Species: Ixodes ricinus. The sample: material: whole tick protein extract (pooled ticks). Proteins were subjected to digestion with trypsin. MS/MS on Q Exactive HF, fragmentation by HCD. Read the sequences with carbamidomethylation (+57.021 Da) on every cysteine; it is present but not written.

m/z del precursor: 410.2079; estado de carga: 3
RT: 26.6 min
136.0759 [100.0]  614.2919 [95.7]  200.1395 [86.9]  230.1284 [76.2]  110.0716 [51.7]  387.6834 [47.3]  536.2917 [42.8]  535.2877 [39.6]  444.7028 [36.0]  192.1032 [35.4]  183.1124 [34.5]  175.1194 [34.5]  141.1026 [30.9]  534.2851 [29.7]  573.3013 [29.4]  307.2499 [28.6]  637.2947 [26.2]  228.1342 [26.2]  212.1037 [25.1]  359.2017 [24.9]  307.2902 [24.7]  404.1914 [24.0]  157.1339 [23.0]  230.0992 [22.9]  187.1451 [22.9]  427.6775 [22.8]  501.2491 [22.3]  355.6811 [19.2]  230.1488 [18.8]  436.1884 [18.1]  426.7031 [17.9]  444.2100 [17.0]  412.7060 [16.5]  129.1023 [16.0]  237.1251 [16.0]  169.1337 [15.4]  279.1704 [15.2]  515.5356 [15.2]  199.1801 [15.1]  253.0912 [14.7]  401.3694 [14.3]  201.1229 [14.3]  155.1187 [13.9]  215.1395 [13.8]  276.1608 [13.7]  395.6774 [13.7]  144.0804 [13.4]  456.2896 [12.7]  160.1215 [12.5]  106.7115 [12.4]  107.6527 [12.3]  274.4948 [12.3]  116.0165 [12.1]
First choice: NLINHDVM[Oxidation]TR
Confidence: 99%
Lower-ranked matches: none
Modifications: oxidation on M8; Calculated monoisotopic mass: 1227.6030 Da; Explained intensity: 32%; Cleavages seen: 6 of 9; Neutral mass: 1227.602 Da
Assignments:
- 200.1395: a2
- 110.0716: immonium H
- 387.6834: y6 2+
- 444.7028: y7 2+
- 175.1194: y1
- 573.3013: y5-CH4SO
- 637.2947: y5
- 228.1342: b2
- 212.1037: y3 2+
- 359.2017: y3-CH4SO
- 501.2491: y8 2+
- 355.6811: y6-CH4SO 2+
- 436.1884: y7-NH3 2+
- 412.7060: y7-CH4SO 2+